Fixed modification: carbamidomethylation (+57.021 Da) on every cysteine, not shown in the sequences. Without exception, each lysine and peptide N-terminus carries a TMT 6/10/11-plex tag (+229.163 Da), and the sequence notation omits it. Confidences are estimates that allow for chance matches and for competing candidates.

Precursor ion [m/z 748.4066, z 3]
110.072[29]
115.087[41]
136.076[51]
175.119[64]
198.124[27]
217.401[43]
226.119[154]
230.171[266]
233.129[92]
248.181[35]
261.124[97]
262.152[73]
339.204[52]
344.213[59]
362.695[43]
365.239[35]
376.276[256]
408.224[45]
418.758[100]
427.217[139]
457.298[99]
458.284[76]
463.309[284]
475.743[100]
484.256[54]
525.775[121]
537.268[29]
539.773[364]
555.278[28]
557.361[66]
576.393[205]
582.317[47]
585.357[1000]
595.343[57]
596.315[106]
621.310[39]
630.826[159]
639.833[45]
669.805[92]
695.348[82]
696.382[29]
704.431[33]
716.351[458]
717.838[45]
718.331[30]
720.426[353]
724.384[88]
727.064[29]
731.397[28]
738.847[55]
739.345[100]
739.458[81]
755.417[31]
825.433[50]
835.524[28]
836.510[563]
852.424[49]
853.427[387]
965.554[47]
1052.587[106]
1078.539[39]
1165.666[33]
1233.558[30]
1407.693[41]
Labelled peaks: y1 = 376.28; y2 = 463.31; y3 = 576.39; y4 = 739.46; y5 = 836.51; y5 2+ = 418.76; y6 = 965.55; y7 = 1052.59; y8 = 1165.67; b2 = 458.28; b3 = 595.34; b4 = 724.38; b4 2+ = 362.70; b5 = 853.43; b5 2+ = 427.22; b6 2+ = 475.74; b7 = 1078.54; b7 2+ = 539.77; b8 2+ = 596.32; b9 2+ = 639.83; b10 = 1407.69; b9-H2O 2+ = 630.83; b10-H2O 2+ = 695.35; a5 = 825.43; int. PQ-CO = 198.12; int. PQ = 226.12; int. PY-CO = 233.13; int. PY = 261.12; int. PQL = 339.20; int. PQLSE = 555.28; immonium H = 110.07; immonium Y = 136.08; whole tag = 230.17
Best candidate: LDHEEPQLSEPYLSK (99%)
Modifications: only the fixed ones | Elemental formula: C95[13C]8H161N21[15N]2O32 | Intensity explained: 57% | Bond coverage: 13 of 14 | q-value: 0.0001 | Source protein: Ganglioside-induced differentiation-associated protein 1-like 1 (Gdap1l1, B4F774) | Residues: 206-220 | Taxon: Rattus norvegicus | Neutral mass: 2242.198 Da

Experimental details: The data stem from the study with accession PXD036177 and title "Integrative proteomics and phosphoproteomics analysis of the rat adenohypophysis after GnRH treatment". In terms of species, the sample is from Rattus norvegicus. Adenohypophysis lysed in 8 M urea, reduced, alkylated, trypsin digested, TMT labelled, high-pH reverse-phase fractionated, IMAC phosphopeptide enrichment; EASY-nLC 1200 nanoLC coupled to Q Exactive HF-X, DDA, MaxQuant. Sample details: material: adenohypophysis; multiplexed conditions: negative control and GnRH (gonadorelin) treated. Protein cleavage by trypsin. The fragmentation method was HCD.